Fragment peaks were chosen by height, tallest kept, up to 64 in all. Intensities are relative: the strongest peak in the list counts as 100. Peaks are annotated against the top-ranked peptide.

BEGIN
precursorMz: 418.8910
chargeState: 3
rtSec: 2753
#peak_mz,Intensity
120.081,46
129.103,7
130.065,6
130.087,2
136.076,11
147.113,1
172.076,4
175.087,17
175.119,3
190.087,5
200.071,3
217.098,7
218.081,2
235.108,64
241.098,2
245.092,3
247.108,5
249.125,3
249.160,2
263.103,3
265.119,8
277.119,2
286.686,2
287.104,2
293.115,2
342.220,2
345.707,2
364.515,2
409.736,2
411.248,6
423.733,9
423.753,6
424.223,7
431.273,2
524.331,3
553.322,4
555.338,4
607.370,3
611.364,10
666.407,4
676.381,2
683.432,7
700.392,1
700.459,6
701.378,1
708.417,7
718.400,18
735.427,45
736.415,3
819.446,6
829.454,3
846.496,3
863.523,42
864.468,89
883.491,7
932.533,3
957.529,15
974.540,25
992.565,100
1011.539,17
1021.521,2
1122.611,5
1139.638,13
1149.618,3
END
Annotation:
  147.11 y1
  431.27 y3
  700.46 y5
  863.52 y6
  992.57 y7
  1139.64 y8
  263.10 b2
  129.10 y1-H2O
  130.09 y1-NH3
  683.43 y5-NH3
  342.22 y5-NH3++
  846.50 y6-NH3
  423.75 y6-NH3++
  1122.61 y8-NH3
  245.09 b2-H2O
  235.11 a2
  249.13 FE-CO internal
  265.12 EY-CO internal
  277.12 FE internal
  293.12 EY internal
  120.08 imm. F
  136.08 imm. Y
What it could be:
  DFEYIRRQK - almost certain
Molecular formula: C56H87N17O16
Theoretical neutral mass: 1253.6517 Da
Share of listed intensity explained: 49%
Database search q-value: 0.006
Residues the ladder does not order: I5-R6, R7-Q8

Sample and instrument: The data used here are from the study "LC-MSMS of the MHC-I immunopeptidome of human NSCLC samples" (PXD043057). The origin of the sample is Homo sapiens. Recorded for this sample: material: lung tumor tissue; clinical group: non-small cell lung carcinoma; extract: MHC class I immunoprecipitation (W6/32), eluted peptides. Enzyme field: none; sample not digested. MS used: orbitrap.